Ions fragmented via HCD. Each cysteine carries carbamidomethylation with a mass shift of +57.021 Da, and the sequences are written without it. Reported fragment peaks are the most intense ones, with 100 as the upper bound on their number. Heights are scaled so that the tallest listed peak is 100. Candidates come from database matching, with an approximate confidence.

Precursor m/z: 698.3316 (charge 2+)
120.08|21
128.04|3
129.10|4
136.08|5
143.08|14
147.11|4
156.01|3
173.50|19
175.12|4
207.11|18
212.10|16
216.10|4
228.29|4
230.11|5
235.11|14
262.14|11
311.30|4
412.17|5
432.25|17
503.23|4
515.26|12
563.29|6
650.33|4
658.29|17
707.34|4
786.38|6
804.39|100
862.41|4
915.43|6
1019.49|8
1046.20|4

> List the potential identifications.
AASFSQPGSMGLDK
Match probability: 99%

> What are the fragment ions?
804.39 y8, 120.08 Imm-F, 207.11 internal SF-CO, 432.25 y4, 212.10 b3-H2O, 235.11 internal SF, 143.08 b2, 262.14 y2, 1019.49 y10, 915.43 y9-NH3, 786.38 y8-H2O, 563.29 y5, 230.11 b3, 650.33 y6, 216.10 internal SQ, 129.10 y1-H2O, 147.11 y1, 707.34 y7